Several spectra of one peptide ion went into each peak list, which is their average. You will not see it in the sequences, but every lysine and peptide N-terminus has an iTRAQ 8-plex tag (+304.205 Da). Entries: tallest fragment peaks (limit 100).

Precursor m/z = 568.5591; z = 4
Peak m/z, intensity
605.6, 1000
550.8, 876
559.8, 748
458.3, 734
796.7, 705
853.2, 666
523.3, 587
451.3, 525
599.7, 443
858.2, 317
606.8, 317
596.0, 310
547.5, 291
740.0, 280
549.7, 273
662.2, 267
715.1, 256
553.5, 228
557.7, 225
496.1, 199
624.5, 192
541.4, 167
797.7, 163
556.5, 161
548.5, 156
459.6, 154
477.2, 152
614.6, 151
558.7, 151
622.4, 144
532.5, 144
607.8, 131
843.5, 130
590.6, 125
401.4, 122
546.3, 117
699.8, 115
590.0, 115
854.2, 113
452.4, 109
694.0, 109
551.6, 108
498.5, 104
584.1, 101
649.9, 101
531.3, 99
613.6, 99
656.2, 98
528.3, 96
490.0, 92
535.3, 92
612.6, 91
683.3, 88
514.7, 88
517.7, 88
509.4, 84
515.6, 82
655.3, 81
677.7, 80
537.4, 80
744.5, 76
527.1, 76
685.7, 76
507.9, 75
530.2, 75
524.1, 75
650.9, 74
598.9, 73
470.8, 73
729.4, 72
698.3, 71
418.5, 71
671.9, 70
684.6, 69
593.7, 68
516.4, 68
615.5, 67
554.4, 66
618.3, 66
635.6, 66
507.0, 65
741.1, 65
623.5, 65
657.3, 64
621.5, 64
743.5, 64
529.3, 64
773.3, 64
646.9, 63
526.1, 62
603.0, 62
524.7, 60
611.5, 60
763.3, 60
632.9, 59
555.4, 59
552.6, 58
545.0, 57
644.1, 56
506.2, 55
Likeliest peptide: RPDQPFPTGQGGDGVGLLR
How sure: 0.99
Alternatives: none
Molecular formula: C92[13C]7H159N30[15N]O30
Bond coverage: 5 of 18
Species: Arabidopsis thaliana
Assigned peaks:
m/z 458.3: y4
m/z 523.3: b6++
m/z 858.2: b14++
m/z 715.1: b10++
m/z 843.5: y9
m/z 401.4: y3 or b4++
m/z 729.4: y7

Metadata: In terms of species, the sample is from Arabidopsis thaliana. The peptide ions were fragmented by CID. Low-resolution MS/MS; allow 0.5 m/z on fragment masses.